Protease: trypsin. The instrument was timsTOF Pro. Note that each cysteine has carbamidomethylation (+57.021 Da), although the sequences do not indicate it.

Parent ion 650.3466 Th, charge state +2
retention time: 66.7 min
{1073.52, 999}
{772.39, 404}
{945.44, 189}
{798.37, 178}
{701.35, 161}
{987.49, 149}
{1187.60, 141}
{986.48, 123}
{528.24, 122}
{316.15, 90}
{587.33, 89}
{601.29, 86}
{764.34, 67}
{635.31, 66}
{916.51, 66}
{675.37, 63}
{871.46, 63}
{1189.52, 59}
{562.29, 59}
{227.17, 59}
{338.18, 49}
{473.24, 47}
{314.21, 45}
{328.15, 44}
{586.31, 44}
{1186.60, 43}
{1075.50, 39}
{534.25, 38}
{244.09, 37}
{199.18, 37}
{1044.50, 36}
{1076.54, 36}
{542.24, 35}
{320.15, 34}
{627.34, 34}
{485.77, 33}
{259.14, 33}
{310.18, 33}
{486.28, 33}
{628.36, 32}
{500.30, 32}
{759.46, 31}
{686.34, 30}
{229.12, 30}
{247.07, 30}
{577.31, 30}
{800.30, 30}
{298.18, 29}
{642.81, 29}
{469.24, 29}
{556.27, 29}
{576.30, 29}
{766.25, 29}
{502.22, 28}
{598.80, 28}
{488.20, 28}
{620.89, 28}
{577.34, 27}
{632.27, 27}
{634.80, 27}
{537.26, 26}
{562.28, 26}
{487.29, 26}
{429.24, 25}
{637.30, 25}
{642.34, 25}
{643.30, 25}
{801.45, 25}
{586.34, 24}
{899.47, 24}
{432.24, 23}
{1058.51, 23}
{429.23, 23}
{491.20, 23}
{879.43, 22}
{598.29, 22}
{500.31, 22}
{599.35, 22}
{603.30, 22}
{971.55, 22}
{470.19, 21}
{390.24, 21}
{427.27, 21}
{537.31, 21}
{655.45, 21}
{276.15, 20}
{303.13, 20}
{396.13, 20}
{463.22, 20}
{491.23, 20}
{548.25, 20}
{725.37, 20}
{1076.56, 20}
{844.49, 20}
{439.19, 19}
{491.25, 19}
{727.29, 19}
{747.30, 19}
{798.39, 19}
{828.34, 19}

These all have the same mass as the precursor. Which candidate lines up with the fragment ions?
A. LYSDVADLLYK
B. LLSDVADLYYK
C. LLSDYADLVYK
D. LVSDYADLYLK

B fits best. The b and y ions that match come to 3 for A, 14 for B, 9 for C and 2 for D.

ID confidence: very high
Interpreted peaks: {"199.18": "a2", "227.17": "b2", "310.18": "y2", "314.21": "b3", "316.15": "internal LSD", "429.24": "b4", "463.22": "internal ADLY", "473.24": "y3", "537.26": "y9^2+", "586.31": "y4", "599.35": "b6", "701.35": "y5", "772.39": "y6", "871.46": "y7", "986.48": "y8", "987.49": "y8 M+1", "1073.52": "y9", "1186.60": "y10"}